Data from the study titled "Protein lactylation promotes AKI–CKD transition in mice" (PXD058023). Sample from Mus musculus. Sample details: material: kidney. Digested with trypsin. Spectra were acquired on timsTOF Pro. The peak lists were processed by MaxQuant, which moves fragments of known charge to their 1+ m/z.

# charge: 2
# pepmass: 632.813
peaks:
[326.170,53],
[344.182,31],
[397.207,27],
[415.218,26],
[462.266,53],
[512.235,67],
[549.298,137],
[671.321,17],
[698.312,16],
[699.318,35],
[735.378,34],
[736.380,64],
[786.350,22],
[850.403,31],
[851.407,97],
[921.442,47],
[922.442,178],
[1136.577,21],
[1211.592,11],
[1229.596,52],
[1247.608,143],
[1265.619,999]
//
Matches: {"EK[hydroxyisobutyryl]ADWSSLSR": "90%"}
Formula: C54H85N15O20 | Calculated mass: 1263.6095 Da | Intensity explained: 24% | Bond coverage: 5 of 9 | Protein match: Cytochrome c oxidase subunit 4 isoform 1, mitochondrial (Cox4i1, P19783) | Measured neutral mass: 1263.611 Da | Residues whose order the peaks leave open: E1-K2, S7-R10
Matched peaks:
326.17 b2-H2O
344.18 b2
397.21 b3-H2O
415.22 b3
462.27 y4
512.24 b4-H2O
549.30 y5
698.31 b5-H2O
735.38 y6
850.40 y7
921.44 y8